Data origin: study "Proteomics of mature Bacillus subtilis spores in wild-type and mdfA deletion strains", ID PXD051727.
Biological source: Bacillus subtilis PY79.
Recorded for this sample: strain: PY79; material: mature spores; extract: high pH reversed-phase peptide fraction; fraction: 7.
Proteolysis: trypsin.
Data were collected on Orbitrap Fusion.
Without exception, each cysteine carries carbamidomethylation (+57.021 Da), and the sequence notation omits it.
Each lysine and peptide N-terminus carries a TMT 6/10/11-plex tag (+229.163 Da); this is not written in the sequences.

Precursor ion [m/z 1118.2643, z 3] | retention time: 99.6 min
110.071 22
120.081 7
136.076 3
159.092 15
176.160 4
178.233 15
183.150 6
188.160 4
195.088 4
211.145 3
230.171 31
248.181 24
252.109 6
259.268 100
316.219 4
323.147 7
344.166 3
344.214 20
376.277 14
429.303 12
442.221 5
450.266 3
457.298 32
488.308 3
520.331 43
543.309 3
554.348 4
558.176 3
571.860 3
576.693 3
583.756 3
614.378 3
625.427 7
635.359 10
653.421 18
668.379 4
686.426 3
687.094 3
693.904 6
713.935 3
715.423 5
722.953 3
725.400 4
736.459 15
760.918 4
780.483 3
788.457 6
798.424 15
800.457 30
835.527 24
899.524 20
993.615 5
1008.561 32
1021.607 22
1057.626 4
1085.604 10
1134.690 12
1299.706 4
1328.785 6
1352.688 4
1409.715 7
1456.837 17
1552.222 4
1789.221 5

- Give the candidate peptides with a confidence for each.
  NLPVM[+15.9949]VWIHGGAFYLGAGSEPLYDGSK
Est. probability: 90%

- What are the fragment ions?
  110.071 -> immonium H | 120.081 -> immonium F | 136.076 -> immonium Y | 159.092 -> immonium W | 183.150 -> internal-LP-28 | 195.088 -> internal-HG | 211.145 -> internal-LP | 230.171 -> tag ion | 252.109 -> internal-HGG | 316.219 -> a1 | 323.147 -> internal-HGGA | 344.166 -> internal-PVM[+15.9949] | 344.214 -> b1 | 376.277 -> y1 | 429.303 -> a2 | 457.298 -> b2 | 520.331 -> y3 | 554.348 -> b3 | 625.427 -> a4 | 635.359 -> y4 | 653.421 -> b4 | 668.379 -> b9^2 | 725.400 -> b11^2 | 736.459 -> b5-64 | 760.918 -> b12^2 | 798.424 -> y5 | 800.457 -> b5 | 835.527 -> b6-64 | 899.524 -> b6 | 1008.561 -> y7 | 1021.607 -> b7-64 | 1085.604 -> b7 | 1134.690 -> b8-64 | 1352.688 -> y11 | 1409.715 -> y12 | 1456.837 -> b12-64

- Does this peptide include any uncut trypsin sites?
  Missed sites: 0.

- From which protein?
  Para-nitrobenzyl esterase (pnbA, P37967), residues 96 to 122.

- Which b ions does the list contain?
  b1, b2, b3, b4, b5, b6, b7, b9, b11 and b12.

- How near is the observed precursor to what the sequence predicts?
  Error in ppm: +10.2 (calculated m/z 1118.2529).